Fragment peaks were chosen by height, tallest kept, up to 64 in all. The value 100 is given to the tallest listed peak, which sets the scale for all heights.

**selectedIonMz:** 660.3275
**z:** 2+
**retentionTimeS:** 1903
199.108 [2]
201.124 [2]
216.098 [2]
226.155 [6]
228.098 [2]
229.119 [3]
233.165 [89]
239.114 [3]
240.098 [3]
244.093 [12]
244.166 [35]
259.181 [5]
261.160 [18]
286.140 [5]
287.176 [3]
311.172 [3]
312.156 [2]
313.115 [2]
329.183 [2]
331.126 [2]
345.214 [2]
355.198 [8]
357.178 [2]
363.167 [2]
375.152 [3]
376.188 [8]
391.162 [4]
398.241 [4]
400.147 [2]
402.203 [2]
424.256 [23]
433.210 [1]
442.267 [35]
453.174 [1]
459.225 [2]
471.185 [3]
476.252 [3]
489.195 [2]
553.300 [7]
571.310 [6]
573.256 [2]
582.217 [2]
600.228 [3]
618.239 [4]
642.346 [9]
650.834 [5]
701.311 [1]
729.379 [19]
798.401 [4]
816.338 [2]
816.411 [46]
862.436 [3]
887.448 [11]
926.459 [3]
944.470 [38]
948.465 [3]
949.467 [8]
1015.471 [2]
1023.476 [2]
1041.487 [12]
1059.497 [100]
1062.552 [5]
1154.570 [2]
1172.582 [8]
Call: FLDGASSAEPTPK 99%
Molecular formula: C58H90N14O21; Precursor mass error: -0.0 ppm; Explained intensity: 84%; Bonds covered: 11 of 12; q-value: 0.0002; Organism: Chlorobaculum tepidum; Order not fixed by the main ion series: P12-K13
Explained peaks: {"internal PT": 199.11, "internal LD-CO": 201.12, "internal GAS": 216.10, "y2-H2O": 226.16, "internal LD": 229.12, "a2": 233.17, "internal DGA": 244.09, "y2": 244.17, "b2": 261.16, "internal LDG": 286.14, "internal DGAS": 331.13, "y3": 345.21, "internal LDGA": 357.18, "internal SSAE": 375.15, "b3": 376.19, "y4-H2O": 424.26, "b4": 433.21, "y4": 442.27, "y5-H2O": 553.30, "y5": 571.31, "y6": 642.35, "y7": 729.38, "y8-H2O": 798.40, "y8": 816.41, "y9": 887.45, "y10-H2O": 926.46, "y10": 944.47, "y11-H2O": 1041.49, "y11": 1059.50, "y12-H2O": 1154.57, "y12": 1172.58}

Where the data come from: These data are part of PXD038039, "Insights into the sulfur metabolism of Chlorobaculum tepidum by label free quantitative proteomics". Material from Chlorobaculum tepidum TLS was analysed. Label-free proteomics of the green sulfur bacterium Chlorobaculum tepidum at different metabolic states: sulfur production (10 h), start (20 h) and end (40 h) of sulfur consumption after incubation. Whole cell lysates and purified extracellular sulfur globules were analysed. Experimental condition: material: extracellular sulfur globules; time: 40 hours post incubation. The protease here was trypsin. Fragmentation used: HCD.